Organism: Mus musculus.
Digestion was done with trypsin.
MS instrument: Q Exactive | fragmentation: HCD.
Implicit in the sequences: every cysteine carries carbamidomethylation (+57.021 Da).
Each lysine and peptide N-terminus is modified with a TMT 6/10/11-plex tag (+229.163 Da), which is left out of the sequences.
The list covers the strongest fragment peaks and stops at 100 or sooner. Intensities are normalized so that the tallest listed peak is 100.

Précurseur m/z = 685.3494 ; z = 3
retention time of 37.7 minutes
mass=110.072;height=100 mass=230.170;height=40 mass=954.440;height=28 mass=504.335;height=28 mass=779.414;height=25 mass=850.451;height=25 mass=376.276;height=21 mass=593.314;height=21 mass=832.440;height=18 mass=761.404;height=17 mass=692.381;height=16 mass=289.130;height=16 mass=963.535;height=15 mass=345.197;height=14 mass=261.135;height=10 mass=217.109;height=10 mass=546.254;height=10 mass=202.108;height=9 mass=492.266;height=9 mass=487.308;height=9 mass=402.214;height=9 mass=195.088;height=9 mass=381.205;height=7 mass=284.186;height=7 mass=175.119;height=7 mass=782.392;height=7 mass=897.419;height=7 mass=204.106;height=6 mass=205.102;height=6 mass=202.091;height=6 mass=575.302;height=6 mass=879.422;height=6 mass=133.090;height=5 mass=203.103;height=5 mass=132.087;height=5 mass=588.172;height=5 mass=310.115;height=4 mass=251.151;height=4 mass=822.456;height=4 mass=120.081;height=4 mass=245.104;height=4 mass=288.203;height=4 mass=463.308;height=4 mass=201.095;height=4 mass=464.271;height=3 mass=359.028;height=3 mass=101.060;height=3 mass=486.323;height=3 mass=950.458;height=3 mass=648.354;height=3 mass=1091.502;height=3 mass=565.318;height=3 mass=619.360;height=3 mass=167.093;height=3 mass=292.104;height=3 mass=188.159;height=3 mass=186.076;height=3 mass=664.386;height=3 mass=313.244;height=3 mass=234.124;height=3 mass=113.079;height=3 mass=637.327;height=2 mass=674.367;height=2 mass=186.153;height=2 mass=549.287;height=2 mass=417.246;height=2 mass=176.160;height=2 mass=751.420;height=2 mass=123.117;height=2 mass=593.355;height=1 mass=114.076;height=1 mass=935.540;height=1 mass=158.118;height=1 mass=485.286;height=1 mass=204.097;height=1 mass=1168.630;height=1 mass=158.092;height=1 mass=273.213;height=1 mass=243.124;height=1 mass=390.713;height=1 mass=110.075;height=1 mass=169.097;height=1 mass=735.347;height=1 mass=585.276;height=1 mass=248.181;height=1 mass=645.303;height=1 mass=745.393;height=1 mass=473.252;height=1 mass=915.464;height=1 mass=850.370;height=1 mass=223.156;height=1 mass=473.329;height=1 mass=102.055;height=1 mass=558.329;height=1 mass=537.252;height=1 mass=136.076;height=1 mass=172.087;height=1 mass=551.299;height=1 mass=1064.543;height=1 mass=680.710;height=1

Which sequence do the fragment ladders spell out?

The neutral mass calculated from the precursor m/z 685.3494 and charge 3+ is 2053.026 Da.

Series: y; read from: C-terminus; start: water plus a proton (19.018):
y1 376.276: +357.258 = K(+229.16)
y2 504.335: +128.059 = Q
y3 619.360: +115.025 = D
y4 782.392: +163.032 = M(+31.99)
y5 897.419: +115.027 = D
y6 954.440: +57.021 = G
y7 1091.502: +137.062 = H
Gap between the last y ion and the whole peptide (MH+): 962.53 = unidentified residues

b ladder from the N-terminus, baseline proton = 1.007:
b1 345.197: +344.190 = D with the terminal +229.16
b2 492.266: +147.069 = F
b3 593.314: +101.048 = T
b4 692.381: +99.067 = V
b5 779.414: +87.033 = S
b6 850.451: +71.037 = A
b7 963.535: +113.084 = L/I

The match is the peptide DFTVSALHGDM(+31.99)DQK. Its calculated mass is 2053.019 Da. The steps do not tell L from I, so the letters chosen there are not shown by the ladders.

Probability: 90%
Peak assignments:
- 110.072: imm. H
- 120.081: imm. F
- 167.093: int(HG-CO)
- 195.088: int(HG)
- 223.156: int(LH-CO)
- 230.170: cleaved tag
- 251.151: int(LH)
- 310.115: int(HGD)
- 345.197: b1
- 376.276: y1
- 464.271: a2
- 486.323: y2-H2O
- 487.308: y2-NH3
- 492.266: b2
- 504.335: y2
- 537.252: y7-H2O++
- 546.254: y7++
- 565.318: a3
- 575.302: b3-H2O
- 593.314: b3
- 619.360: y3
- 664.386: a4
- 674.367: b4-H2O
- 692.381: b4
- 751.420: a5
- 761.404: b5-H2O
- 779.414: b5
- 782.392: y4
- 822.456: a6
- 832.440: b6-H2O
- 850.451: b6
- 897.419: y5
- 935.540: a7
- 954.440: y6
- 963.535: b7
- 1091.502: y7